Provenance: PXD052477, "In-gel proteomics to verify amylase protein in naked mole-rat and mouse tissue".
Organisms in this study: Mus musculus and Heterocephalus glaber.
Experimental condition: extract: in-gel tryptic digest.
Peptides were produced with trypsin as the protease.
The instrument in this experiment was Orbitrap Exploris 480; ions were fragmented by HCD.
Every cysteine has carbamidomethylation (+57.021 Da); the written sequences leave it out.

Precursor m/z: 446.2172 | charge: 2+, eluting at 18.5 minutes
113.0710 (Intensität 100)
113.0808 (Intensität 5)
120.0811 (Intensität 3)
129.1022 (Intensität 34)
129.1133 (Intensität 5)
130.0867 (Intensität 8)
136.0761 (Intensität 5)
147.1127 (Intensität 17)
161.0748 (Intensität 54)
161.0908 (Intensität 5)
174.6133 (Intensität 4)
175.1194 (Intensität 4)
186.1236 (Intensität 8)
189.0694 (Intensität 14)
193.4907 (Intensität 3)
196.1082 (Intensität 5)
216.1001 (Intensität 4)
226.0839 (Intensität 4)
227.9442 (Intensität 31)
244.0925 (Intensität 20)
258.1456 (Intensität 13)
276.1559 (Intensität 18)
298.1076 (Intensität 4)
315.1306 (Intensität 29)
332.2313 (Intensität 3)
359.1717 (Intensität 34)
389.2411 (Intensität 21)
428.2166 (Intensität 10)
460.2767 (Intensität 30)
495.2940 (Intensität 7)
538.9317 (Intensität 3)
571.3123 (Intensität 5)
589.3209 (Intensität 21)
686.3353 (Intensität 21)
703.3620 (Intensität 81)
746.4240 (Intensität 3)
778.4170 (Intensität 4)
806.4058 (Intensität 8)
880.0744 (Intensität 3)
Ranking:
- GMNEALEK (confident, 99%)
Matched intensity: 62%; Bonds covered: 6 of 7; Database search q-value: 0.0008; Measured neutral mass: 890.420 Da; Order not shown by the fragments: G1-M2
Peaks accounted for: y1-H2O (129.10), y1-NH3 (130.09), y1 (147.11), a2 (161.07), b2 (189.07), internal NE-CO (216.10), internal NE-H2O (226.08), internal NE (244.09), y2-H2O (258.15), y2 (276.16), internal NEA (315.13), y3 (389.24), internal NEAL (428.22), y4 (460.28), y5-H2O (571.31), y5 (589.32), y6-NH3 (686.34), y6 (703.36)